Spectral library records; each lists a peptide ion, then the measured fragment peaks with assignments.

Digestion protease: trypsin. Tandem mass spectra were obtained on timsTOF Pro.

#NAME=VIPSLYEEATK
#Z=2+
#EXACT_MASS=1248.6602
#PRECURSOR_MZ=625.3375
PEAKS
[1037.513,999] = y9
[940.460,758] = y8
[1037.509,650]
[853.428,437] = y7
[740.344,415] = y6
[577.285,167] = y5
[719.321,150] = internal PSLYEE
[790.356,130]
[448.237,129] = y4
[1019.501,105] = y9-H2O
[762.369,95]
[950.444,79]
[461.238,79] = internal PSLY
[622.270,75]
[740.366,63]
[248.156,63] = y2
[494.190,57]
[577.302,53]
[873.403,52]
[691.330,44]
[413.166,43]
[772.353,42]
[493.190,41] = internal YEEA
[617.255,40]
[527.249,39]
[741.450,37]
[559.270,36] = y5-H2O
[616.857,36]
[650.831,36]
[702.325,35]
[591.273,35]
[742.347,34]
[528.271,34]
[576.226,34]
[879.430,34]
[319.197,34] = y3
[573.762,33]
[923.451,33]
[764.385,32]
[492.742,31]
Certainty: near certain, 99%